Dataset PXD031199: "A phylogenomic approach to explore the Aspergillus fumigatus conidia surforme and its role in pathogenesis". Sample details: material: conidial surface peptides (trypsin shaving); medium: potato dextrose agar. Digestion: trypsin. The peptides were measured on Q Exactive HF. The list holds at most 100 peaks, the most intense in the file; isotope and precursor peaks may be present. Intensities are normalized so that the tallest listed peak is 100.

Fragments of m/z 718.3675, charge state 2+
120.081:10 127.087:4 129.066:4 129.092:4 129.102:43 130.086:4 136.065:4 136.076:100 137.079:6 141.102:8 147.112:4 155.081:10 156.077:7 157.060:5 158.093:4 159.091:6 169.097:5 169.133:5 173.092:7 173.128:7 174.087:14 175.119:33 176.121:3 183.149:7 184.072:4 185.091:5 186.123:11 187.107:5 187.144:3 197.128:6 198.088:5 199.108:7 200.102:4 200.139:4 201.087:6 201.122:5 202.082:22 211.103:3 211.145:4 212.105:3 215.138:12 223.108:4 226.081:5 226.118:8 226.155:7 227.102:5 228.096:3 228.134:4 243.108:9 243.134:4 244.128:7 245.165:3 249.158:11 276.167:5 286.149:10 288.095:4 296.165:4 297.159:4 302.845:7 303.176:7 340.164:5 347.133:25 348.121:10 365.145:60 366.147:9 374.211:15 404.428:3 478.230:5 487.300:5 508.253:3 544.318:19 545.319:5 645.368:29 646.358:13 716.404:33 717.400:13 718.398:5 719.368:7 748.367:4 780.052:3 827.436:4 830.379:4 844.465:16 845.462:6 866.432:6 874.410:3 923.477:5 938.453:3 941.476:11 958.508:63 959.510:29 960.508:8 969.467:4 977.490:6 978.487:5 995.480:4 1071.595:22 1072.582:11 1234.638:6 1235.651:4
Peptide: NSYINQATGLAQR (secure)
Mods: none
Molecular formula: C60H98N20O21
Precursor error: -0.8 ppm
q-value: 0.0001
Measured neutral mass: 1434.720 Da
Cleavage: one end was not made by the enzyme
Order taken from the database: N1-S2
Assignments: 136.076 (imm. Y), 137.079 (imm. Y+i), 155.081 (internal AT-H2O), 158.093 (y_1-NH3), 173.092 (internal AT), 174.087 (a_2), 175.119 (y_1), 176.121 (y_1+i), 184.072 (b_2-H2O), 200.102 (internal QA), 200.139 (internal IN-CO), 202.082 (b_2), 228.134 (internal IN), 243.108 (internal NQ), 286.149 (y_2-NH3), 303.176 (y_2), 347.133 (b_3-H2O), 348.121 (b_3-NH3), 365.145 (b_3), 366.147 (b_3+i), 374.211 (y_3), 478.230 (b_4), 487.300 (y_4), 544.318 (y_5), 545.319 (y_5+i), 645.368 (y_6), 716.404 (y_7), 827.436 (y_8-NH3), 844.465 (y_8), 845.462 (y_8+i), 874.410 (b_8-H2O), 941.476 (y_9-NH3), 958.508 (y_9), 959.510 (y_9+i), 960.508 (y_9+2i), 1071.595 (y_10), 1234.638 (y_11), 1235.651 (y_11+i)